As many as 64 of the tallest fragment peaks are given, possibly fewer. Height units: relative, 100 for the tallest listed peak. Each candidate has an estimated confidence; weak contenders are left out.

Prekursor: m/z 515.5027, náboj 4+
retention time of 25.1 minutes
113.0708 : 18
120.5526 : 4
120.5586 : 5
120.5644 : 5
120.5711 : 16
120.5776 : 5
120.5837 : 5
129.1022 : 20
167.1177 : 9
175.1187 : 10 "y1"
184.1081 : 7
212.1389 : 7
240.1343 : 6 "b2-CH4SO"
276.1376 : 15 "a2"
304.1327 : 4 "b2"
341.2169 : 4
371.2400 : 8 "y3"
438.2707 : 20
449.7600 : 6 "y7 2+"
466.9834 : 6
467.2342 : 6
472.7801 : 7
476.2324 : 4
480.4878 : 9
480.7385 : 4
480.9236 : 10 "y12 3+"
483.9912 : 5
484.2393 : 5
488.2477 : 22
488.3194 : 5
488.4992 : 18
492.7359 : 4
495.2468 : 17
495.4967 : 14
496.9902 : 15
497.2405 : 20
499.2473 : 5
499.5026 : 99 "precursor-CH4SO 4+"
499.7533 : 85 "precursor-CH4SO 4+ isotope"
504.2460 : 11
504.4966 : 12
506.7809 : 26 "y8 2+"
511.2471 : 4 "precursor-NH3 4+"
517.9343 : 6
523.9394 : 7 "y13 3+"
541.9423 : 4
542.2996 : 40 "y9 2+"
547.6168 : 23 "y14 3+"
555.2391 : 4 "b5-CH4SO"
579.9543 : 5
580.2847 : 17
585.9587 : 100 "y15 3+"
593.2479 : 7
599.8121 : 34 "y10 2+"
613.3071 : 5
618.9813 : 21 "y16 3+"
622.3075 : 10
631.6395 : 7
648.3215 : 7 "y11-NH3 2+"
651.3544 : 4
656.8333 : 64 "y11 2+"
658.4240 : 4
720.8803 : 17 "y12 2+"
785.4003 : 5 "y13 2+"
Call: (+57.02)-M(+15.99)VDAEKNDANIREEPVR - 75% / M(+15.99)VD(+57.02)AEKNDANIREEPVR - 10%

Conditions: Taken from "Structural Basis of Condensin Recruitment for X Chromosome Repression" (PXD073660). Organism(s): Caenorhabditis elegans. Experimental condition: treatment: BS3 cross-linking; dose: 0.5 mM BS3; extract: in-gel trypsin digest of cross-linked bands. Proteolysis: trypsin. Acquired on Orbitrap Ascend.